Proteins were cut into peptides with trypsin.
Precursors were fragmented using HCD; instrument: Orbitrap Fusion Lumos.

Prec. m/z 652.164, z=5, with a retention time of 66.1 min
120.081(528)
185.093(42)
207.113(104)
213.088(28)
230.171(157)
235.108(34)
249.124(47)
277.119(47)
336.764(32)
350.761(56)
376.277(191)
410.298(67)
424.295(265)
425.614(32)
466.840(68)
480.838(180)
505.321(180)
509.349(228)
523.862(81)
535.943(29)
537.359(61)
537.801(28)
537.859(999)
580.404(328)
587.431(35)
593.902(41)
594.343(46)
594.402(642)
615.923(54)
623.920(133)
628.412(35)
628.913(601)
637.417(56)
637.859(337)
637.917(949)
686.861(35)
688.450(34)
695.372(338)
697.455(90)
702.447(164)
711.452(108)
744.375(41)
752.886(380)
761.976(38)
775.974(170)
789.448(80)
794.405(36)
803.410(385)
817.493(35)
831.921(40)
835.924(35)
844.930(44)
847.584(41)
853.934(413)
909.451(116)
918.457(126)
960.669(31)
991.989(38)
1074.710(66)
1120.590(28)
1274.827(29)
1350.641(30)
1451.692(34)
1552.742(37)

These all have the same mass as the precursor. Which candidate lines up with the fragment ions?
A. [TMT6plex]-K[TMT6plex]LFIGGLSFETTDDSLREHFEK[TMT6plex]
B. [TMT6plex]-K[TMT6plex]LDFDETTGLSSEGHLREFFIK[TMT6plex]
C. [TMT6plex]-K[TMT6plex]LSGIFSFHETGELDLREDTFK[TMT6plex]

Choice A, [TMT6plex]-K[TMT6plex]LFIGGLSFETTDDSLREHFEK[TMT6plex]. Matched b and y ions: 27 for A, 3 for B and 3 for C.

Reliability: secure, 99%
Assigned peaks: imm. F at 120.08, internal-SF-CO at 207.11, intact tag at 230.17, internal-SF at 235.11, internal-FE-CO at 249.12, internal-FE at 277.12, b2++ at 350.76, y1 at 376.28, b3++ at 424.30, b4++ at 480.84, y2 at 505.32, b5++ at 509.35, y11+++ at 535.94, y6++ at 537.80, b6++ at 537.86, b1 at 587.43, y7++ at 594.34, b7++ at 594.40, b8-H2O++ at 628.91, y8++ at 637.86, b8++ at 637.92, y9-NH3++ at 686.86, y9++ at 695.37, b9-H2O++ at 702.45, b9++ at 711.45, y10-NH3++ at 744.38, y10++ at 752.89, b10++ at 775.97, y4 at 789.45, y11-H2O++ at 794.41, y11++ at 803.41, b11-H2O++ at 817.49, y12-H2O++ at 844.93, b3 at 847.58, y12++ at 853.93, y13-H2O++ at 909.45, y13++ at 918.46, b4 at 960.67, y14++ at 991.99, b6 at 1074.71, b8 at 1274.83